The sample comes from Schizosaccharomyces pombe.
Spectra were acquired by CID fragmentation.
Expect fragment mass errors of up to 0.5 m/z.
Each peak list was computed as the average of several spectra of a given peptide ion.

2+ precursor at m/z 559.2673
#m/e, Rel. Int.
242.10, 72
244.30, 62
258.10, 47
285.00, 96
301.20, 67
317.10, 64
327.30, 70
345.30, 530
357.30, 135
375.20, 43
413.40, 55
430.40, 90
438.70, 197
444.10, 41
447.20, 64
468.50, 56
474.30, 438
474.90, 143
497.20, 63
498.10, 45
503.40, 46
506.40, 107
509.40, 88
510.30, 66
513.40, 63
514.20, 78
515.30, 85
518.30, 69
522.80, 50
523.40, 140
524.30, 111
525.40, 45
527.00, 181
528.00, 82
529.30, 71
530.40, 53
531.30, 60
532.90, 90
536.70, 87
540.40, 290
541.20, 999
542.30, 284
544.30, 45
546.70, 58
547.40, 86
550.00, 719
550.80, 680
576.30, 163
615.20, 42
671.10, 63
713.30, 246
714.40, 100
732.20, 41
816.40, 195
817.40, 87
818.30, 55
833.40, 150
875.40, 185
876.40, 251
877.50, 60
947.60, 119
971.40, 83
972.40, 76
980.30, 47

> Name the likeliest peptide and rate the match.
GLAYHENGEK
Estimated confidence: high, 99%
Alternative assignments: none in contention

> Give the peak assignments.
  447.20 y4+
  576.30 y5+
  713.30 y6+
  357.30 y6++
  876.40 y7+
  438.70 y7++
  474.30 y8++
  242.10 b3+
  542.30 b5+
  971.40 b9+
  258.10 y2-H2O+
  550.00 prec-H2O++
  714.40 y6+ iso1
  877.50 y7+ iso1